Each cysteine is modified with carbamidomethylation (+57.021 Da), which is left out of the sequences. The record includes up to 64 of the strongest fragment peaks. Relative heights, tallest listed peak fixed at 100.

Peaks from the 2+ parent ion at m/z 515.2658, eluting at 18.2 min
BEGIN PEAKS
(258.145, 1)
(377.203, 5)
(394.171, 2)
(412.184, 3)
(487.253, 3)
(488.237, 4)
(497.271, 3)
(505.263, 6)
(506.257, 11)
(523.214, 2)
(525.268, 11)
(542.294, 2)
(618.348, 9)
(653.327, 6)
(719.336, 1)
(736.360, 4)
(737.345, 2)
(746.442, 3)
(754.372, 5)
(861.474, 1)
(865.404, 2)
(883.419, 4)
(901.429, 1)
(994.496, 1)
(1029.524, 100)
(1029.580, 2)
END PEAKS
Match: (pyro)-QGDKIQTEK (99%)
Elemental formula: C43H72N12O17 | Intensity explained: 95% | Precursor neutral mass: 1028.517 Da | Stretches of unproven order: Q1-G2
Peaks accounted for: prec 1029.524; prec-H2O^2 506.257; b(5) 525.268; y(5) 618.348; y(4) 505.263; b(6) 653.327; y(3) 377.203; b(7) 754.372; b(7)-H2O 736.360; b(8) 883.419; y(4)-NH3 488.237; b(4) 412.184; a(5) 497.271; y(6) 746.442; y(4)-H2O 487.253; b(4)-H2O 394.171; b(8)-H2O 865.404; b(7)-NH3 737.345; y(7) 861.474; y(2)-H2O 258.145

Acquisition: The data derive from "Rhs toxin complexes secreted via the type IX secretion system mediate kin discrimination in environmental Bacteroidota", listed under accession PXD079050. Origin (species): Chryseobacterium nematophagum. The sample: material: culture supernatant (secreted proteins); genotype: wild type; time: overnight culture; extract: TCA precipitation. Proteins were cut into peptides with trypsin. What were the spectra measured on? timsTOF HT.